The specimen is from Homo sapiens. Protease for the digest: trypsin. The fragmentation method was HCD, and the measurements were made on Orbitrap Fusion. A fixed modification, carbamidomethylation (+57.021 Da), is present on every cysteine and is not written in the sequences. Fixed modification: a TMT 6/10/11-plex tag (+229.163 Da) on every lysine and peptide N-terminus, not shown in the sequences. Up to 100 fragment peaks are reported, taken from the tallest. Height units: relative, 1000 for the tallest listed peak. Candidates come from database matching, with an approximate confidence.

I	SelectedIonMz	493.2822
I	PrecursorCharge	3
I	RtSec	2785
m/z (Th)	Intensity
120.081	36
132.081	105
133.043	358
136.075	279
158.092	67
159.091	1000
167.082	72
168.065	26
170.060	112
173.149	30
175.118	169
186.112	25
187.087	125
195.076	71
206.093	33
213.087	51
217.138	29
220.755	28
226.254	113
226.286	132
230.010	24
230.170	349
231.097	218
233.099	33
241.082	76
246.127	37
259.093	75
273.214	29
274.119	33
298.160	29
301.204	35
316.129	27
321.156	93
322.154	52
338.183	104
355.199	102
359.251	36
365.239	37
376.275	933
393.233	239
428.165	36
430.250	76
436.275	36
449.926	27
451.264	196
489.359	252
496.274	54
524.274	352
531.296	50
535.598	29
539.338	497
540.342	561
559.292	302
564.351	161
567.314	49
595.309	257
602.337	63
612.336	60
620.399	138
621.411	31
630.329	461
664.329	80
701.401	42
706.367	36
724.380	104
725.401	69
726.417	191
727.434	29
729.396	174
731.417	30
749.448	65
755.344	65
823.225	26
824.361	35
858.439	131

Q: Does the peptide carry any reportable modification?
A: No modification to report.

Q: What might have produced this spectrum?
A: {"AEEAVEMLK": "99%"}

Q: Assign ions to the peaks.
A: y1 (376.275); y2 (489.359); y3 (620.399); y4 (749.448); b1 (301.204); b2 (430.250); b3 (559.292); b4 (630.329); b5 (729.396); b6 (858.439); y1-17 (359.251); a1 (273.214); a3 (531.296); a4 (602.337); a5 (701.401); cleaved tag (230.170)

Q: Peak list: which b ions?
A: b1, b2, b3, b4, b5 and b6.

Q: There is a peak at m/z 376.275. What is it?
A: m/z 376.275 is y1: the last residue (K), charge 1+.

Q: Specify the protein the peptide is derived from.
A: tRNA-specific adenosine deaminase 2 (ADAT2, Q7Z6V5), residues 160 to 168.

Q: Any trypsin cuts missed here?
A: No missed cleavages.